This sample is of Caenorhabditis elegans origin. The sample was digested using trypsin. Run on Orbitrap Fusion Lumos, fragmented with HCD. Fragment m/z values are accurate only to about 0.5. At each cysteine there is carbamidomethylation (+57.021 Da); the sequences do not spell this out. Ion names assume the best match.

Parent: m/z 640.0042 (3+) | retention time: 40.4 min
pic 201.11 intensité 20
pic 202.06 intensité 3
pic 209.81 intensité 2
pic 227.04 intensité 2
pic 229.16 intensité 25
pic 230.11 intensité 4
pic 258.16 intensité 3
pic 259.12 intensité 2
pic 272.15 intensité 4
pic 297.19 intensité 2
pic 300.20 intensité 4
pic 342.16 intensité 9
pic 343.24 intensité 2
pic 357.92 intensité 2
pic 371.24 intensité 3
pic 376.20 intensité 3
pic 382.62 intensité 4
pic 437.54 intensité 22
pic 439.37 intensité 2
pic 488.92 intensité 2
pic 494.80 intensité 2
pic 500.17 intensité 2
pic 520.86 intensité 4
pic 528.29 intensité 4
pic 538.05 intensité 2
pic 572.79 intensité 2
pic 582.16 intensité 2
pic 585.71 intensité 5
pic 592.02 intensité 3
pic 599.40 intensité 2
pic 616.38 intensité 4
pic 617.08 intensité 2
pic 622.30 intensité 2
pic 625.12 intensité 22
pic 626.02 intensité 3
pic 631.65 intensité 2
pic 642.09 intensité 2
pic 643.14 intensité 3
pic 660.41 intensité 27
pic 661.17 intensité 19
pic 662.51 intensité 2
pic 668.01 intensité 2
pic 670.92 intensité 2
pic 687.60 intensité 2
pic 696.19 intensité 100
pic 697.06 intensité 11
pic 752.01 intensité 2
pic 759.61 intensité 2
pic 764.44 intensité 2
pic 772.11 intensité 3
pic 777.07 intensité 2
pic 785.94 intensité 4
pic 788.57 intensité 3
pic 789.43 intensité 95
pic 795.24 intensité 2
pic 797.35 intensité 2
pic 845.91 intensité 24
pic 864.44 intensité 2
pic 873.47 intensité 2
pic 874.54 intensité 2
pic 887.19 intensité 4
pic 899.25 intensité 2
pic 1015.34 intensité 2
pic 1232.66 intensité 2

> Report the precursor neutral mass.
The expression (m/z − 1.00728) × 3 evaluates to 1916.991 Da.

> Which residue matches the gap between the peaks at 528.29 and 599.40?
Measured gap 71.11 versus residue mass 71.04: a match to alanine (A).

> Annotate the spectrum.
y7²⁺: 437.54
y10²⁺: 625.12
y11²⁺: 660.41
y12²⁺: 696.19
y14²⁺: 845.91
b2: 229.16
b3: 342.16
b4: 528.29
b5: 599.40
a2: 201.11

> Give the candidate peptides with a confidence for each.
DLLWAAPYDARFPQVR [almost certain, 99%]